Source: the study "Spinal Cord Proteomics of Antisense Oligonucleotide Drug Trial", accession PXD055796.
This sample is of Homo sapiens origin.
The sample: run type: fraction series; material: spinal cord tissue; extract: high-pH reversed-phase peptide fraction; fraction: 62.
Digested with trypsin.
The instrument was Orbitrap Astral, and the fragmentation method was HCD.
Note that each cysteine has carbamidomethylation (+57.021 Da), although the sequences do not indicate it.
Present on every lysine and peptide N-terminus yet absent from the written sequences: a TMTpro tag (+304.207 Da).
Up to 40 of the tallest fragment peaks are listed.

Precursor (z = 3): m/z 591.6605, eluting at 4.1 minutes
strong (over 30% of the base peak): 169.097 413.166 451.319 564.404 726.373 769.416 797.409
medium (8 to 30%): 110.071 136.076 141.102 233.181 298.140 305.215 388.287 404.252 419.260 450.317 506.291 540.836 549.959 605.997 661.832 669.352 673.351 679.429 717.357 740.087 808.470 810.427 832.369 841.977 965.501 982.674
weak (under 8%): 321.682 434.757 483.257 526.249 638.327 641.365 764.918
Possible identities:
  NSYGAPAEDIK [very strong, 99%]
Molecular formula: C66[13C]14H127N15[15N]4O25
Precursor error: -0.3 ppm
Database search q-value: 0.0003
Taxon: Homo sapiens
Neutral mass: 1771.960 Da
Residues whose order the peaks leave open: P6-A7
Fragment matches: y1 at 451.319, b5 at 797.409, b4 at 726.373, int. AP at 169.097, a5 at 769.416, int. PAED at 413.166, y2 at 564.404, y3 at 679.429, b2 at 506.291, int. AP-CO at 141.102, int. PAE at 298.140, intact tag at 305.215, imm(Y) at 136.076, b1 at 419.260, b7 at 965.501, b3 at 669.352, y4 at 808.470, int. PAEDI at 526.249, a3 at 641.365